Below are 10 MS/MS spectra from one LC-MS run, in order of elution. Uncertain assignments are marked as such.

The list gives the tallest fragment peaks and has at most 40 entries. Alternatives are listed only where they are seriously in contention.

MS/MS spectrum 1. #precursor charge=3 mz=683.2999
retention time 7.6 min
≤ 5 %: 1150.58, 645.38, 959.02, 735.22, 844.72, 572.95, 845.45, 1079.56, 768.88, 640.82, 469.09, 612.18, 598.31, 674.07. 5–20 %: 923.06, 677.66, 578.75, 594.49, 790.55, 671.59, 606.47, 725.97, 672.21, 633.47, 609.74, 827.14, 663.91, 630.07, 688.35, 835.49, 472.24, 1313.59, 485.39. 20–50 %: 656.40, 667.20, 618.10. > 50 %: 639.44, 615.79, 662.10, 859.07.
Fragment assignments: 469.09 is y4 | 598.31 is y5 +E | 735.22 is y6 +H | 485.39 is y8^2+ +AY | 472.24 is b2 +(tmt)-LE | 688.35 is b4 +SE | 835.49 is b5 +M(ox) | 1079.56 is b7 +ED | 1150.58 is b8 +A | 1313.59 is b9 +Y | 725.97 is b10^2+ +H | 790.55 is b11^2+ +E | 859.07 is b12^2+ +H | 923.06 is b13^2+ +Q | 615.79 is b13^3+ | 639.44 is b14^3+ +A | 672.21 is y11-17^2+ or y11-18^2+ | 677.66 is prec-18^3+
Possible sequences:
1) (tmt)-LESEM(ox)EDAYHEHQAN (0.99)
PTMs: a TMT 6/10/11-plex tag on the N-terminus and oxidation on M5
Monoisotopic mass: 2046.8792 Da
Organism: Homo sapiens
Measured neutral mass: 2046.878 Da

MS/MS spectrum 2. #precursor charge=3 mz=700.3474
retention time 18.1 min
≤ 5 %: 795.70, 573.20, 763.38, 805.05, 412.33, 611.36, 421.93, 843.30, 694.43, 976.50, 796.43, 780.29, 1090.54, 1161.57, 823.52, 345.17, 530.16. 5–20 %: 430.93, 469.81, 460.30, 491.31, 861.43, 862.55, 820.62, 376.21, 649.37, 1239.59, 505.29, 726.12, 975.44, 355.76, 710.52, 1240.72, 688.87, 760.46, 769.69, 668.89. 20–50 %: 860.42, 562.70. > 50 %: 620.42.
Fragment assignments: 376.21 is y1 +K(tmt) | 491.31 is y2 +D | 649.37 is y4 +SA | 763.38 is y5 +N | 860.42 is y6 +P | 430.93 is y6^2+ | 975.44 is y7 +D | 1090.54 is y8 +D | 1161.57 is y9 +A | 820.62 is y13^2+ | 345.17 is b1 +(tmt)-N(deam) | 460.30 is b2 +D | 573.20 is b3 +I | 710.52 is b4 +H | 355.76 is b4^2+ | 823.52 is b5 +L | 412.33 is b5^2+ | 469.81 is b6^2+ +D | 505.29 is b7^2+ +A | 562.70 is b8^2+ +D | 1239.59 is b9 +D | 620.42 is b9^2+ | 668.89 is b10^2+ +P | 726.12 is b11^2+ +N | 769.69 is b12^2+ +S | 805.05 is b13^2+ +A | 611.36 is b9-18^2+ | 760.46 is b12-18^2+ | 694.43 is prec-18^3+ | 861.43 is y6 isotope | 976.50 is y7 isotope | 1240.72 is b9 isotope
Possible sequences:
1) (tmt)-N(deam)DIHLDADDPNSADK(tmt) (0.98)
PTMs: a TMT 6/10/11-plex tag on the N-terminus, deamidation on N1 and a TMT 6/10/11-plex tag on K15
Monoisotopic mass: 2098.0220 Da
Organism: Homo sapiens
Measured neutral mass: 2098.020 Da

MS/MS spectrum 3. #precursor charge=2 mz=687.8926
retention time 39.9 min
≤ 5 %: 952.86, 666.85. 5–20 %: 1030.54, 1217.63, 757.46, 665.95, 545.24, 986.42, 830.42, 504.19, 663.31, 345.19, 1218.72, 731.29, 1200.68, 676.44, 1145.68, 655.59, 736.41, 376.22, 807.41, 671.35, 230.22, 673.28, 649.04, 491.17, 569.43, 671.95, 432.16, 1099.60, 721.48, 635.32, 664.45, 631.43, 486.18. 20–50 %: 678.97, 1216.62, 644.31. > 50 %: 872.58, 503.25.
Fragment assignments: 503.25 is y4 | 731.29 is y6 +LN(deam) | 830.42 is y7 +V | 1030.54 is y9 +SL | 345.19 is b1 +(tmt)-D | 432.16 is b2 +S | 545.24 is b3 +L | 644.31 is b4 +V | 757.46 is b5 +L | 872.58 is b6 +N(deam) | 986.42 is b7 +N | 1099.60 is b8 +I | 1200.68 is b9 +T | 486.18 is y4-17 | 678.97 is prec-18^2+ | 504.19 is y4 isotope
Possible sequences:
1) (tmt)-DSLVLN(deam)NITR (0.98)
PTMs: a TMT 6/10/11-plex tag on the N-terminus and deamidation on N6
Monoisotopic mass: 1373.7717 Da
Organism: Homo sapiens
Measured neutral mass: 1373.771 Da

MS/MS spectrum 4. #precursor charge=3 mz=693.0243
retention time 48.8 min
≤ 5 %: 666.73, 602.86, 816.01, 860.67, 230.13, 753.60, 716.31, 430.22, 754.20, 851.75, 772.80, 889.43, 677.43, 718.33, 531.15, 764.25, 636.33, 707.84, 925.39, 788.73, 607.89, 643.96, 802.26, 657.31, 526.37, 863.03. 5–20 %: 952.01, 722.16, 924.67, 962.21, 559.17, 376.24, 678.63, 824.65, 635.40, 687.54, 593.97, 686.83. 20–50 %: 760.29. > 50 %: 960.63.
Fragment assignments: no assignments
Possible sequences: no confident match
Measured neutral mass: 2076.051 Da

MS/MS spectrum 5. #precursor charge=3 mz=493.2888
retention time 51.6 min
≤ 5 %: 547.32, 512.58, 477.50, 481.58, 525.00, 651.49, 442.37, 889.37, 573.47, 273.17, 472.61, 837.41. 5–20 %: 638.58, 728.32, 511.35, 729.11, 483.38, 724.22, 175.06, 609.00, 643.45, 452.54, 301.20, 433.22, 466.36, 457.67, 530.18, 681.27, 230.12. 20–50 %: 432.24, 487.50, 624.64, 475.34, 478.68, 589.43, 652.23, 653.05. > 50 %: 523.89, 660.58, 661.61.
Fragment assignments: 175.06 is y1 +R | 432.24 is y4 +VAS | 589.43 is y11^2+ | 301.20 is b1 +(tmt)-A | 511.35 is b3 +PI | 523.89 is b8^2+ | 573.47 is b9^2+ +V | 609.00 is b10^2+ +A | 837.41 is y8-17 | 475.34 is y9-18^2+ | 643.45 is b11-18^2+ | 273.17 is a1 | 483.38 is a3 | 652.23 is b11^2+ or y6-18 | 487.50 is prec-18^3+ | 433.22 is y4 isotope
Possible sequences:
1) (tmt)-APILIATDVASR + a sodium ion in place of a proton (+21.982 Da) (site open) (0.40)
Measured neutral mass: 1476.845 Da

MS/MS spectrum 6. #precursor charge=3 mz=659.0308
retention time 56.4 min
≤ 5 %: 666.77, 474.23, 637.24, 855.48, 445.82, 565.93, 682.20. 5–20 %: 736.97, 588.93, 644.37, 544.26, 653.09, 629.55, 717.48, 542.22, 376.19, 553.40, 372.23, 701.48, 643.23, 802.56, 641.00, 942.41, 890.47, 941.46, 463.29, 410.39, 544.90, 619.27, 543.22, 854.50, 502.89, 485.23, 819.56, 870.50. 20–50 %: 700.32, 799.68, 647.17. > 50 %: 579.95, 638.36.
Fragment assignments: 372.23 is y3 +NT(-h2o)R | 485.23 is y4 +L | 542.22 is y5 +G | 643.23 is y6 +T | 700.32 is y7 +G | 799.68 is y8 +V | 870.50 is y9 +A | 819.56 is b5 | 890.47 is b6 +A | 553.40 is b9^2+ +GGT | 588.93 is b10^2+ +A | 638.36 is b11^2+ +V | 666.77 is b12^2+ +G | 717.48 is b13^2+ +T | 802.56 is b15^2+ +GL | 544.26 is b9-18^2+ | 579.95 is b10-18^2+ | 629.55 is b11-18^2+ | 736.97 is b14-18^2+ | 653.09 is prec-18^3+ | 701.48 is y7 isotope
Possible sequences:
1) (tmt)-IYELAAGGTAVGTGLNT(-h2o)R (0.85)
PTMs: a TMT 6/10/11-plex tag on the N-terminus and dehydration on T17
Monoisotopic mass: 1974.0737 Da
Organism: Homo sapiens
Measured neutral mass: 1974.071 Da

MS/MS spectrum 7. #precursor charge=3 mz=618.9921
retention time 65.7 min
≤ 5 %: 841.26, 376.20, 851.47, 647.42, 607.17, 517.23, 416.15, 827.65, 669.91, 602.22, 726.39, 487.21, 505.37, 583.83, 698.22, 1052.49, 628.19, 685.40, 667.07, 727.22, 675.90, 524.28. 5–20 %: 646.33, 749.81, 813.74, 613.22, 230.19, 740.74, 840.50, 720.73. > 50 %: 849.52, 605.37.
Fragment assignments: 376.20 is y1 +K(tmt) | 605.37 is y8^2+ | 720.73 is y10^2+ +TE | 416.15 is b1 +(tmt)-W | 517.23 is b2 +T | 646.33 is b3 +E | 740.74 is b10^2+ | 613.22 is prec-18^3+ | 647.42 is b3 isotope
Possible sequences:
1) (tmt)-WTEYGLTFTEK(tmt) and a sodium ion in place of a proton (+21.982 Da), position not fixed by the fragments (0.90)
Organism: Homo sapiens
Measured neutral mass: 1853.954 Da

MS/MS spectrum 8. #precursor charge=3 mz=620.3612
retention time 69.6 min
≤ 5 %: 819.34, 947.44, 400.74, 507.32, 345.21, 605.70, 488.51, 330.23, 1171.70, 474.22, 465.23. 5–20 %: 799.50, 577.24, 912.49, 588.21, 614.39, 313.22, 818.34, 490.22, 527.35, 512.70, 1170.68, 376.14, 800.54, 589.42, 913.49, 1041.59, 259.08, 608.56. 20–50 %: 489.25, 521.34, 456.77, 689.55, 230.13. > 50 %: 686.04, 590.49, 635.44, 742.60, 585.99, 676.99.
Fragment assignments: 376.14 is y1 +K(tmt) | 507.32 is y2 +M | 590.49 is y3 +T(-h2o) | 689.55 is y4 +V | 345.21 is y4^2+ | 818.34 is y5 +E | 947.44 is y6 +E | 474.22 is y6^2+ | 588.21 is y8^2+ +NL | 527.35 is b3 +(tmt)-LLA | 799.50 is b6 +SAN | 912.49 is b7 +L | 456.77 is b7^2+ | 1041.59 is b8 +E | 521.34 is b8^2+ | 1170.68 is b9 +E | 585.99 is b9^2+ | 635.44 is b10^2+ +V | 676.99 is b11^2+ +T(-h2o) | 742.60 is b12^2+ +M | 489.25 is y2-18 | 465.23 is y6-18^2+ | 577.24 is b9-18^2+ or b9-17^2+ | 490.22 is y2-18 isotope | 819.34 is y5 isotope | 913.49 is b7 isotope | 1171.70 is b9 isotope
Possible sequences:
1) (tmt)-LLASANLEEVT(-h2o)MK(tmt) (0.85)
PTMs: a TMT 6/10/11-plex tag on the N-terminus, dehydration on T11 and a TMT 6/10/11-plex tag on K13
Monoisotopic mass: 1858.0640 Da
Organism: Homo sapiens
Measured neutral mass: 1858.062 Da

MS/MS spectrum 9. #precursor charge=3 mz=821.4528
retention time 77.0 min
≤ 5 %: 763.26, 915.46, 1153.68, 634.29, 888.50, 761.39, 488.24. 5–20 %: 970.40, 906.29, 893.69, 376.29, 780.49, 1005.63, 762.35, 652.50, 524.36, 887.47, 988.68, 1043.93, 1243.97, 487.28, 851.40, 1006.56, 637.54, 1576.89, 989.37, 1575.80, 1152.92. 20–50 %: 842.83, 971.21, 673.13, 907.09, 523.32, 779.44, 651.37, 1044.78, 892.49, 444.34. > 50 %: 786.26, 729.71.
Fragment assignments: 376.29 is y1 +K(tmt) | 523.32 is y2 +F | 651.37 is y3 +Q | 779.44 is y4 +Q | 892.49 is y5 +L | 1005.63 is y6 +L | 1575.80 is y12 | 487.28 is b3 +(tmt)-AAD | 887.47 is b6 +RED | 444.34 is b6^2+ | 637.54 is b10^2+ | 673.13 is b11^2+ +A | 729.71 is b12^2+ +L | 786.26 is b13^2+ +L | 842.83 is b14^2+ +L | 906.29 is b15^2+ +Q | 970.40 is b16^2+ +Q | 1043.93 is b17^2+ +F | 634.29 is y3-17 | 761.39 is y4-18 | 762.35 is y4-17 | 524.36 is y2 isotope | 652.50 is y3 isotope | 763.26 is y4-17 isotope | 780.49 is y4 isotope | 888.50 is b6 isotope | 1006.56 is y6 isotope | 1576.89 is y12 isotope
Possible sequences:
1) (tmt)-AADREDSPAMALLLQQFK(tmt) (0.99)
PTMs: a TMT 6/10/11-plex tag on the N-terminus and a TMT 6/10/11-plex tag on K18
Monoisotopic mass: 2461.3405 Da
Organism: Homo sapiens
Measured neutral mass: 2461.337 Da

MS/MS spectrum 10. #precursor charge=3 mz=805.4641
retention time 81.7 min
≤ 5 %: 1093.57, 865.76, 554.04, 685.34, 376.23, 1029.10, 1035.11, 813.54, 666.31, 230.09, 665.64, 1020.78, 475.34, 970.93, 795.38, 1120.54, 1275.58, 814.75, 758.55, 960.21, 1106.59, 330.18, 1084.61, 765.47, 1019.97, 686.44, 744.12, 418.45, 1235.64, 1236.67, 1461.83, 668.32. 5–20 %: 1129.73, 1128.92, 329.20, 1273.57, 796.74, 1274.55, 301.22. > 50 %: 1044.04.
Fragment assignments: 376.23 is y1 +K(tmt) | 475.34 is y2 +V | 685.34 is y4 +PI | 813.54 is y5 +Q | 1106.59 is y8 +GVD(na) | 554.04 is y8^2+ | 1235.64 is y9 +E | 1461.83 is y11 +LI | 1044.04 is y17^2+ | 329.20 is b1 +(tmt)-V | 668.32 is b5 | 301.22 is a1 | 686.44 is y4 isotope | 1236.67 is y9 isotope
Possible sequences:
1) (tmt)-VPAGNWVLIEGVDQPIVK(tmt) and a sodium ion in place of a proton (+21.982 Da), position not fixed by the fragments (0.90)
Organism: Homo sapiens
Measured neutral mass: 2413.370 Da

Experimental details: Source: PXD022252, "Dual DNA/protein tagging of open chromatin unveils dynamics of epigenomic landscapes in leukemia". The sample originates from Homo sapiens. Recorded for this sample: material: nuclear lysate; extract: streptavidin enrichment of biotin-tagged chromatin proteins. Digested with trypsin. The instrument in this experiment was LTQ Orbitrap; ions were fragmented by CID. Low-resolution MS/MS; allow 0.5 m/z on fragment masses.